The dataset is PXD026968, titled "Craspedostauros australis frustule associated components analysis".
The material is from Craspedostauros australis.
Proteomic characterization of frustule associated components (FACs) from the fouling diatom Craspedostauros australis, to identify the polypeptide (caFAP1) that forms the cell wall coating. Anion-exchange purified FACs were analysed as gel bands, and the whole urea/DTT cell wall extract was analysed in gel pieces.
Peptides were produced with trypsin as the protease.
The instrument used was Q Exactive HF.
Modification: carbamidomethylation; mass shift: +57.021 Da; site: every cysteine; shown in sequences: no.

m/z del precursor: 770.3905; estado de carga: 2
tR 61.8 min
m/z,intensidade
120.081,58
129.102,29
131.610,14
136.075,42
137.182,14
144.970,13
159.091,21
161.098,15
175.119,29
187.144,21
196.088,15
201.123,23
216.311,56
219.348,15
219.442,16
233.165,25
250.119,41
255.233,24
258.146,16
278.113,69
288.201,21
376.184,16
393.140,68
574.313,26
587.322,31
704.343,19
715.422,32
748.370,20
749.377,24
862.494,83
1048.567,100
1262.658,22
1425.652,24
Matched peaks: 120.081 (F immonium); 136.075 (Y immonium); 159.091 (W immonium); 175.119 (y1); 250.119 (a2); 278.113 (b2); 288.201 (y2); 393.140 (b3); 574.313 (y9^2); 587.322 (y5); 715.422 (y6); 862.494 (y7); 1048.567 (y8); 1262.658 (y10)
Interpretation: NYDVWFKANNLR
Confidence: secure, 99%
Modified residues: none
Monoisotopic mass: 1538.7630 Da
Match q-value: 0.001
Neutral mass: 1538.766 Da